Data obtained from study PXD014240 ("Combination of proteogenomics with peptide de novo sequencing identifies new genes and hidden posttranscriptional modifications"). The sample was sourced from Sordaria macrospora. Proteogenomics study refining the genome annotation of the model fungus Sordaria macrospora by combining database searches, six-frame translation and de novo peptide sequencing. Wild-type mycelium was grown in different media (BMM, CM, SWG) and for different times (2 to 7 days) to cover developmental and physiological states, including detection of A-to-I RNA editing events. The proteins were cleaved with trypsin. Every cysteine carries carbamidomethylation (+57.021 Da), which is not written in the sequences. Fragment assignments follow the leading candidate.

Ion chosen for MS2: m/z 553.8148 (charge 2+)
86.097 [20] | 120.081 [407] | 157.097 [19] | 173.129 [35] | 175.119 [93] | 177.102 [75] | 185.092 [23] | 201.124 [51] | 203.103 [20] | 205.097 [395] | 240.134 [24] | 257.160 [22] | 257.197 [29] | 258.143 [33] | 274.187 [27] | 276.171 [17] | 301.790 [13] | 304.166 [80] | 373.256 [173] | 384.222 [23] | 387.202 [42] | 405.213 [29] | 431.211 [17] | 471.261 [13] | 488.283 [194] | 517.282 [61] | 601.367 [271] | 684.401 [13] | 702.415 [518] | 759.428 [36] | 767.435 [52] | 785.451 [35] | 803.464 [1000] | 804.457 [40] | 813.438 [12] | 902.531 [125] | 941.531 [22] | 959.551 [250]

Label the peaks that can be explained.
y1 175.12, y2 274.19, y3 373.26, y4 488.28, y5 601.37, y6 702.42, y7 803.46, y8 902.53, y9 959.55, b2 205.10, b3 304.17, b4 405.21, y2-NH3 257.16, y4-NH3 471.26, y6-H2O 684.40, y7-H2O 785.45, b4-H2O 387.20, a2 177.10, a3 276.17, int(GV) 157.10, int(VT-CO) 173.13, int(TT-H2O) 185.09, int(VT) 201.12, int(TT) 203.10, int(GVT-H2O) 240.13, int(GVT) 258.14, int(TTLD) 431.21, L/I immonium 86.10, F immonium 120.08

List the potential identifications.
FGVTTLDVVR 0.99

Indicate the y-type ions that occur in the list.
y1, y2, y3, y4, y5, y6, y7, y8 and y9.

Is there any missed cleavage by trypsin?
No missed sites.

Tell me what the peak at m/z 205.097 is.
m/z 205.097 = b2; the first 2 residues (FG), charge 1+.